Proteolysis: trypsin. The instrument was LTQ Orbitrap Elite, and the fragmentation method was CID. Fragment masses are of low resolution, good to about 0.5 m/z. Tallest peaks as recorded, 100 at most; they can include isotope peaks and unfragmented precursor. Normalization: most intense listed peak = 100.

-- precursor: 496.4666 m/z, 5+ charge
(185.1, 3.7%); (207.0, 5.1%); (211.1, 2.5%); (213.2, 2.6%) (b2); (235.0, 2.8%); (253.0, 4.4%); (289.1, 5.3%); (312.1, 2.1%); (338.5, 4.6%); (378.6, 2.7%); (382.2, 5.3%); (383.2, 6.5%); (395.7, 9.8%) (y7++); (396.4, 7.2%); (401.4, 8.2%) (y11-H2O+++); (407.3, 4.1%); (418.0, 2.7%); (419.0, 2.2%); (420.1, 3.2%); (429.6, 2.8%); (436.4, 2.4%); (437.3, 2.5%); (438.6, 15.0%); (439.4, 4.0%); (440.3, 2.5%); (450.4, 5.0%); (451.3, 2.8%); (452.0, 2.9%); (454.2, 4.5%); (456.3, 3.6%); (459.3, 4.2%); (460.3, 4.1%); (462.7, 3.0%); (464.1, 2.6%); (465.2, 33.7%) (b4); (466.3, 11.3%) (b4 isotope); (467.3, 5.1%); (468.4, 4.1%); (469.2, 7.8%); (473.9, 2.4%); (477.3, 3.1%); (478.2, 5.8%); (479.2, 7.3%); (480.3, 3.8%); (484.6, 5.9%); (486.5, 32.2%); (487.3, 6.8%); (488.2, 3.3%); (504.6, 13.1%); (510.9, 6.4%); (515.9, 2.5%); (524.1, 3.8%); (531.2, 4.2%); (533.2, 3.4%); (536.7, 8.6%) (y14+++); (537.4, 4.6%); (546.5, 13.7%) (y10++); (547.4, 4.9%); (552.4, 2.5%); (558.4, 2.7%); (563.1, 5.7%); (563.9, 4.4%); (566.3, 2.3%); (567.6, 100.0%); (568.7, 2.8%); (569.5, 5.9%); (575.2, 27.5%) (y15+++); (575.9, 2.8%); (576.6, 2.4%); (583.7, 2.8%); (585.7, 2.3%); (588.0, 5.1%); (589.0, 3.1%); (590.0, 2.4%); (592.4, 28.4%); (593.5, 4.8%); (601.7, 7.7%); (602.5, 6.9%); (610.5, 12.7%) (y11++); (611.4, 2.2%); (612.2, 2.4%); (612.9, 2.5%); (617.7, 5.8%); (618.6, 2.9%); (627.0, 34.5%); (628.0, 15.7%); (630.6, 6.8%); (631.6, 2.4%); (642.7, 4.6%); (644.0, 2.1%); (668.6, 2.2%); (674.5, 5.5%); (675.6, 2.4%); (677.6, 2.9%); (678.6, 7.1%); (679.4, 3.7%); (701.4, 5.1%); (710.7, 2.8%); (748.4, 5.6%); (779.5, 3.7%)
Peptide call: IVHDYKDIFKQATEDRLTSAK
ID confidence: 99%
Modifications: none; Molecular formula: C110H176N30O35; Monoisotopic mass: 2477.2914 Da; Explained intensity: 18%; Bond coverage: 7 of 20; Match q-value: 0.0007; Source protein: Histone acetyltransferase p300 (EP300, Q09472); Protein positions: 1479-1499; Protein's organism: Homo sapiens; Neutral mass: 2477.297 Da